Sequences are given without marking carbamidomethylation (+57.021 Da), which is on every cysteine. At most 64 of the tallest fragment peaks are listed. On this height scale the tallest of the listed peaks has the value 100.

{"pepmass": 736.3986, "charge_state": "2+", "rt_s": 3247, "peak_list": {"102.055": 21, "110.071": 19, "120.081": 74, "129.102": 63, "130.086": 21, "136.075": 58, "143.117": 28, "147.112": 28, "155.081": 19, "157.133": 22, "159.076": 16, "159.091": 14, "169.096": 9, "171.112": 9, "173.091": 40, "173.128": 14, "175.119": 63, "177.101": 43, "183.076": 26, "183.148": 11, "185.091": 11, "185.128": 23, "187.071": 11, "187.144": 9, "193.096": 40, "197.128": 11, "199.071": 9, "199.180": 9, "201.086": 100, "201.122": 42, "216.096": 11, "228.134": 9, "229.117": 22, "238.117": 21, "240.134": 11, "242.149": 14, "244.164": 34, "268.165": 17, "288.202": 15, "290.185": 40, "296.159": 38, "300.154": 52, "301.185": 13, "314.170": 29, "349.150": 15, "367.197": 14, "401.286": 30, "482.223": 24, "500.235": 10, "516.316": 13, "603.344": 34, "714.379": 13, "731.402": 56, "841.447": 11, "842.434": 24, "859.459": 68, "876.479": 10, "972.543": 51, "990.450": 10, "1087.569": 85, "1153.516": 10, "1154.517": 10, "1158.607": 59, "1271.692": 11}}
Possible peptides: {"EALADLQQSDLLR": 0.90}
Monoisotopic mass: 1470.7678 Da | Bond coverage: 11 of 12 | From protein: Uncharacterized protein (PHATR_46675, B5Y3F0) | Protein's organism: Phaeodactylum tricornutum | Precursor neutral mass: 1470.783 Da
Fragment assignments: y1 (175.12); y2 (288.20); y3 (401.29); y4 (516.32); y5 (603.34); y6 (731.40); y7 (859.46); y8 (972.54); y9 (1087.57); y10 (1158.61); y11 (1271.69); b2 (201.09); b3 (314.17); b5 (500.24); y6-17 (714.38); y7-18 (841.45); y7-17 (842.43); b2-18 (183.08); b3-18 (296.16); b4-18 (367.20); b5-18 (482.22); a1 (102.06); a2 (173.09); int(AL-28) (157.13); int(AD-28) (159.08); int(AL) (185.13); int(AD) (187.07); int(DL-28) (201.12); int(QS) (216.10); int(DL) (229.12); int(LQ) (242.15); int(LAD) (300.15)

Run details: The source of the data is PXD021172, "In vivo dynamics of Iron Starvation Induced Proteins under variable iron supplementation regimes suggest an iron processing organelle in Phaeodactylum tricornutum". Species sampled: Phaeodactylum tricornutum. The sample: material: cells. The digesting enzyme was trypsin. Recorded on Q Exactive Plus.